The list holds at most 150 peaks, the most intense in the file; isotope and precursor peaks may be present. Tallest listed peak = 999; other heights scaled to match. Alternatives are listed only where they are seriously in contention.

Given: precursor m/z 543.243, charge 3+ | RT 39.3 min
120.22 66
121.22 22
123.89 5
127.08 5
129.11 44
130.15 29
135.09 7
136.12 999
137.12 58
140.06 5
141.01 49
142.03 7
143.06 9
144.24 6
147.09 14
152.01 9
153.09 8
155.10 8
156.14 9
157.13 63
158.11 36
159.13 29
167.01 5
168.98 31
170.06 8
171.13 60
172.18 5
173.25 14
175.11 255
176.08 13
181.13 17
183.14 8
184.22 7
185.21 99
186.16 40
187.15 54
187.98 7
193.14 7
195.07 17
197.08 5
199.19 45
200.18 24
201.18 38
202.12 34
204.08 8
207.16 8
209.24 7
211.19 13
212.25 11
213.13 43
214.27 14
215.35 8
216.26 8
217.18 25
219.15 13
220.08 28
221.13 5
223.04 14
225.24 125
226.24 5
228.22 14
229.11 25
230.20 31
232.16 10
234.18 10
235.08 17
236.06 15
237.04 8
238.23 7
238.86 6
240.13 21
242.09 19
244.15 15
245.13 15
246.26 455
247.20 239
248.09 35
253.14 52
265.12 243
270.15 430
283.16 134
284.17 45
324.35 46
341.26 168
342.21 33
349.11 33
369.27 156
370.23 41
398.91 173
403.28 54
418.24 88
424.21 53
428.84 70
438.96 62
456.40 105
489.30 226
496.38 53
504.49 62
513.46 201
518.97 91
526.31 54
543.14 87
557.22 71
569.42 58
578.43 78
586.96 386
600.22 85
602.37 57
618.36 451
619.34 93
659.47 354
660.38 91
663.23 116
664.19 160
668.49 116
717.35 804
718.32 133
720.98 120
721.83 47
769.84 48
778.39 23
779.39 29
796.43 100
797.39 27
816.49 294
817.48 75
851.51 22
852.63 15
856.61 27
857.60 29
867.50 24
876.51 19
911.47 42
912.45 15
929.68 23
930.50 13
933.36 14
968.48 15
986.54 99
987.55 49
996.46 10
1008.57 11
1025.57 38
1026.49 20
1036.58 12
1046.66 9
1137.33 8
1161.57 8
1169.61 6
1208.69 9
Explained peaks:
175.11  y1
403.28  y3
602.37  y5
659.47  y6
796.43  y7
398.91  y7++
911.47  y8
1025.57  y9
586.96  y10++
668.49  y11++
717.35  b5
157.13  y1-H2O
265.12  a2
456.40  y8++ or b3
120.22  imm F
136.12  imm Y
660.38  y6 isotope
718.32  b5 isotope
797.39  y7 isotope
912.45  y8 isotope
Interpretation: EYYFNDHGAQIDR
Conf.: confident
PTMs: none | Formula: C72H98N20O24 | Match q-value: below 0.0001 | Neutral mass: 1626.707 Da | Order taken from the database: E1-Y2, A9-Q10, I11-D12

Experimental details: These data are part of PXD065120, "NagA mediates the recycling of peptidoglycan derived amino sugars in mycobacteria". Species of origin: Mycolicibacterium smegmatis. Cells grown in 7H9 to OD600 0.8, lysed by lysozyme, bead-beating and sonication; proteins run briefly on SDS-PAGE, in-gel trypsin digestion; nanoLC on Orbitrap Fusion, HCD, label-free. Sample details: material: whole cells; medium: Middlebrook 7H9; time: mid-exponential phase (OD600 0.8); genotype: wild type. The sample was digested using trypsin. The spectra were recorded on Orbitrap Fusion. Fragments were measured at unit resolution, so match them within 0.5 m/z.